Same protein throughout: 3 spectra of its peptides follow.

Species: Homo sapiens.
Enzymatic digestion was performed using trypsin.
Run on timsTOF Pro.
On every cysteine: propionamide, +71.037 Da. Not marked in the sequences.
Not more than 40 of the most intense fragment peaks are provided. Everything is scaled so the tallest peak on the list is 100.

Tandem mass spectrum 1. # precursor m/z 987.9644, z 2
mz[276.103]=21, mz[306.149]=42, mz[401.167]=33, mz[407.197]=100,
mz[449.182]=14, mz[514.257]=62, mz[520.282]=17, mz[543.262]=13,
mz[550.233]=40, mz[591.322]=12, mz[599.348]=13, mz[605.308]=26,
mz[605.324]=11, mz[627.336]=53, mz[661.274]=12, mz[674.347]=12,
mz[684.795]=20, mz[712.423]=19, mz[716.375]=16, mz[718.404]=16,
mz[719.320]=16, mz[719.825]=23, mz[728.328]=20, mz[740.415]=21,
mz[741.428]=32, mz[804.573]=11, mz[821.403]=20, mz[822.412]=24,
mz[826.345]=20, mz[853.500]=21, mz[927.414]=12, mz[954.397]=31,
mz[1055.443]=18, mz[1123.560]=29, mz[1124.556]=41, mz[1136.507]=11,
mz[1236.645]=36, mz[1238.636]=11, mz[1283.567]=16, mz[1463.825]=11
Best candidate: FDWTFEQTVETAITCL
Confidence in the match: almost certain
Next best: nothing close
Explained peaks:
306.149	y2
407.197	y3
449.182	b3
520.282	y4
550.233	b4
591.322	y5
674.347	y6-H2O
821.403	y7
826.345	b6
954.397	b7
1055.443	b8
1136.507	b9-H2O
1283.567	b10

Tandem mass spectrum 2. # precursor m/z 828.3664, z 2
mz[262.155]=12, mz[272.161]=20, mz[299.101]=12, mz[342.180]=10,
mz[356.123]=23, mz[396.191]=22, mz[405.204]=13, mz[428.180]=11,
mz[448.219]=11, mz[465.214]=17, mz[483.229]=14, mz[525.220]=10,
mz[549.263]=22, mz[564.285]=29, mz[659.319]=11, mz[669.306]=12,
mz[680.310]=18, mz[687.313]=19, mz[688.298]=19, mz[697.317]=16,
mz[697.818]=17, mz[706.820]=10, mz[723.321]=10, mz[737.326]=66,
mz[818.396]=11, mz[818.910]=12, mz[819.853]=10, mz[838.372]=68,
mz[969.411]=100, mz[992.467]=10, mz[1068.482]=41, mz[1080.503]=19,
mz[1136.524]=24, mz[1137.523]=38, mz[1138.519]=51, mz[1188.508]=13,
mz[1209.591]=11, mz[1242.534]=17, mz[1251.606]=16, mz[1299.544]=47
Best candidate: ENIGCVMTGMTADSR
Confidence in the match: almost certain
Next best: nothing close
Explained peaks:
262.155	y2
396.191	b4-H2O
448.219	y4
549.263	y5
659.319	a6
669.306	b6-H2O
680.310	y6
687.313	b6
697.818	y13-H2O 2+
706.820	y13 2+
737.326	y7
819.853	p-NH3 2+
838.372	y8
969.411	y9
1068.482	y10
1242.534	y11
1299.544	y12

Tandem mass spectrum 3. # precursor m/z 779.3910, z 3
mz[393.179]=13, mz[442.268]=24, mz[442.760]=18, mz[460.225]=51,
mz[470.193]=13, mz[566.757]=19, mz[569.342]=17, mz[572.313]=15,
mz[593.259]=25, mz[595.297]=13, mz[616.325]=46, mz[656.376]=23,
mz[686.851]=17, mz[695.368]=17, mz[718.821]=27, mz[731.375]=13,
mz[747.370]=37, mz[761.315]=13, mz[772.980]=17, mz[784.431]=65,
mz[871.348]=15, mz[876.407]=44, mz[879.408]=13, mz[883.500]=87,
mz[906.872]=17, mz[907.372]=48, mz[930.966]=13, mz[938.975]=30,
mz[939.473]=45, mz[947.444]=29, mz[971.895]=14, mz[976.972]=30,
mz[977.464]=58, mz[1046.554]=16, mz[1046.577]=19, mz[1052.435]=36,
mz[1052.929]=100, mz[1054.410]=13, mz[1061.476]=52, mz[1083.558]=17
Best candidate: RIADISQVYTQNAEMRPLGC
Confidence in the match: almost certain
Next best: nothing close
Explained peaks:
393.179	internal-YTQ
460.225	y4
569.342	b5
616.325	y5
656.376	b6
686.851	b12-NH3 2+
695.368	b12 2+
718.821	y12-NH3 2+
747.370	y6
784.431	b7
876.407	y7
883.500	b8
938.975	b16 2+
939.473	b16 2+ M+1
947.444	y8
1046.554	b9
1061.476	y9

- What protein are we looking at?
  Proteasome subunit alpha type-6 (PSMA6, P60900).

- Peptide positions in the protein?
  ENIGCVMTGMTADSR (74-88), RIADISQVYTQNAEMRPLGC (117-136), FDWTFEQTVETAITCL (187-202).

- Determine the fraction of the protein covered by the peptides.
  Out of 246 residues, 51; that is 21%.